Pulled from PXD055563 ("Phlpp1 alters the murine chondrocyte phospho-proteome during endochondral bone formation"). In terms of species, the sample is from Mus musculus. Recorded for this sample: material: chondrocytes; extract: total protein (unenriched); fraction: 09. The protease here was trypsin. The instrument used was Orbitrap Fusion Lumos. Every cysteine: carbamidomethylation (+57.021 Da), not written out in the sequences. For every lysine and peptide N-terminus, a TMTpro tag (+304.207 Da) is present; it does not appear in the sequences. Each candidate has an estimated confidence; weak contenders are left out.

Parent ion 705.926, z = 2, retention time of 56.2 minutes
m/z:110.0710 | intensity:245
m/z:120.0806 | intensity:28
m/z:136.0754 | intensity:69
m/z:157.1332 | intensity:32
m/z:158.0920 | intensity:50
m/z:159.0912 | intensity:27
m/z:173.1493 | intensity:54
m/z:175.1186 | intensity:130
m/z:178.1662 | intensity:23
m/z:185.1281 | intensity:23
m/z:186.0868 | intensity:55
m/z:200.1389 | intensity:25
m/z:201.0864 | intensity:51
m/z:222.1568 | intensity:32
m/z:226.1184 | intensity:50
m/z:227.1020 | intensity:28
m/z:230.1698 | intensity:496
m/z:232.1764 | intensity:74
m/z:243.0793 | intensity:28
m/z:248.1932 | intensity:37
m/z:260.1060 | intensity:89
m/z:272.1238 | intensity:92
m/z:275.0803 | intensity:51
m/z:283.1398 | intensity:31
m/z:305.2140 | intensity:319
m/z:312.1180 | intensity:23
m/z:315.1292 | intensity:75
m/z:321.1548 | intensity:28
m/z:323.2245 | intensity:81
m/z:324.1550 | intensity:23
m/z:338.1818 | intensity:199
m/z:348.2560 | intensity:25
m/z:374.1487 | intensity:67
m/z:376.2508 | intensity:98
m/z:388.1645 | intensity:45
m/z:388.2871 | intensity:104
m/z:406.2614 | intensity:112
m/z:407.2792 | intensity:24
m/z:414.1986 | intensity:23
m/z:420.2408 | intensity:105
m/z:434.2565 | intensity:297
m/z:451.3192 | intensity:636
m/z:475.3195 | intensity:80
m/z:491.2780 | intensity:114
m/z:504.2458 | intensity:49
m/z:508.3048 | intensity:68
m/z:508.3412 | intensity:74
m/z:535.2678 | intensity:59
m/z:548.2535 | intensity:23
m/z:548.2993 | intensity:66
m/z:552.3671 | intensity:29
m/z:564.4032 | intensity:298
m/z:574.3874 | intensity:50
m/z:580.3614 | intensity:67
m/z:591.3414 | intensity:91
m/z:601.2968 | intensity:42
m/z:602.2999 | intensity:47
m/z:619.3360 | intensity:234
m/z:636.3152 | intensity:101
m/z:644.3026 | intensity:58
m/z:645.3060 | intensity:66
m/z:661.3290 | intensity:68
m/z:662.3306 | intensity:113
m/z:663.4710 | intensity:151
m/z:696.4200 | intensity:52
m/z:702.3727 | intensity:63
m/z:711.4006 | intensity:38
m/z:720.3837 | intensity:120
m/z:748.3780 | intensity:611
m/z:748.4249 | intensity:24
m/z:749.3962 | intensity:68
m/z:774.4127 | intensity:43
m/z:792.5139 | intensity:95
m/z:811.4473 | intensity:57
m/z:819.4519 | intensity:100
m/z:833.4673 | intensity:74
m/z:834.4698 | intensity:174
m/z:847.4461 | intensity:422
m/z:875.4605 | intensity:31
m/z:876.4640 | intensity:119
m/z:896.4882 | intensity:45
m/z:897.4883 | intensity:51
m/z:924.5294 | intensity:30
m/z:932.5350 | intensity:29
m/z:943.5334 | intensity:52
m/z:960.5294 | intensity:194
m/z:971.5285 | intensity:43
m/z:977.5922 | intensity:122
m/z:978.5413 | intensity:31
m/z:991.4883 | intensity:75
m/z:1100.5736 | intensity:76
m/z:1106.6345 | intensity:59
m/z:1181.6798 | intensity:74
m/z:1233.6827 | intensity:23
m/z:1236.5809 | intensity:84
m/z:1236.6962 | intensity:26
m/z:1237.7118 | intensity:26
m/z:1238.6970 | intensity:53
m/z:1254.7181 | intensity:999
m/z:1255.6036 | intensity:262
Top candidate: EGQEVLK
P(correct): 99%
Modified residues: only the fixed ones
Elemental formula: C50[13C]14H109N11[15N]4O19
Calculated mass: 1409.8375 Da
Cleavages seen: 6 of 6
Protein match: Superkiller complex protein 3 (Skic3, F8VPK0)
Location: 748-754
Taxon: Mus musculus
Residues the ladder does not order: none
Annotation:
305.2140  whole tag
315.1292  internal-GQE
406.2614  a1
414.1986  internal-GQEV
434.2565  b1
451.3192  y1
491.2780  b2
564.4032  y2
591.3414  a3
619.3360  b3
663.4710  y3
720.3837  a4
748.3780  b4
792.5139  y4
819.4519  a5
847.4461  b5
932.5350  a6
960.5294  b6
977.5922  y6
Likely interfering peptide: DDTIPPEYR (2+, m/z 705.37): y1 175.1186, y2 338.1818, b2 535.2678, b3 636.3152, y5 661.3290, b4 749.3962, y6 774.4127, y7 875.4605